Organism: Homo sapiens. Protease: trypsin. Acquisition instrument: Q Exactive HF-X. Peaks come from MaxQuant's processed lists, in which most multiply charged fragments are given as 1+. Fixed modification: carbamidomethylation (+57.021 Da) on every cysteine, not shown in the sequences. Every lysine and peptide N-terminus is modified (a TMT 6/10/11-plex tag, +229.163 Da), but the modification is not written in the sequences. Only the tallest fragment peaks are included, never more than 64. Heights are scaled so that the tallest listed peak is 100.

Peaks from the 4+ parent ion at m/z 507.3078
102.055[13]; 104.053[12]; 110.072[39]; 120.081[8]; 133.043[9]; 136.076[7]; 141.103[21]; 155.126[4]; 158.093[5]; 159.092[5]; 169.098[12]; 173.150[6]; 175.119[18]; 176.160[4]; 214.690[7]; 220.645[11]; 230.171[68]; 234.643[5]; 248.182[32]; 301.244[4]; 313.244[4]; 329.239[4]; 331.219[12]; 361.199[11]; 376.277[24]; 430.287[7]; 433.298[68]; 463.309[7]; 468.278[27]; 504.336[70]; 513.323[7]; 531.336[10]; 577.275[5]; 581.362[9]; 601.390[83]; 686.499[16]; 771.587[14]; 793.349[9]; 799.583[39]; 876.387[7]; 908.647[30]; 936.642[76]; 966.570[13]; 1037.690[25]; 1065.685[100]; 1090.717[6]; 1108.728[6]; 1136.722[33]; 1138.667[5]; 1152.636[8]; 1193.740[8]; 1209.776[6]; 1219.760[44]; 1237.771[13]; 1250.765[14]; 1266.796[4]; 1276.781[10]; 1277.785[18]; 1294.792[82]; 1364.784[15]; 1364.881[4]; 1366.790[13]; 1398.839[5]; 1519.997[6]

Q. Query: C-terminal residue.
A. Lysine, i.e. K.

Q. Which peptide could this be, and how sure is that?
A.
* VKIHEATGMPAGK	99%

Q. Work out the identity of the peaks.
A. 102.055 immonium E, 104.053 immonium M, 110.072 immonium H, 141.103 int. PA-28, 169.098 int. PA, 230.171 cleaved tag, 301.244 a1, 329.239 b1, 376.277 y1, 433.298 y2, 504.336 y3, 601.390 y4, 686.499 b2, 771.587 a3, 799.583 b3, 908.647 a4, 936.642 b4, 1037.690 a5, 1065.685 b5, 1108.728 a6, 1136.722 b6, 1209.776 a7, 1219.760 b7-18, 1237.771 b7, 1266.796 a8, 1276.781 b8-18, 1294.792 b8

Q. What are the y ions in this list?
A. y1, y2, y3 and y4.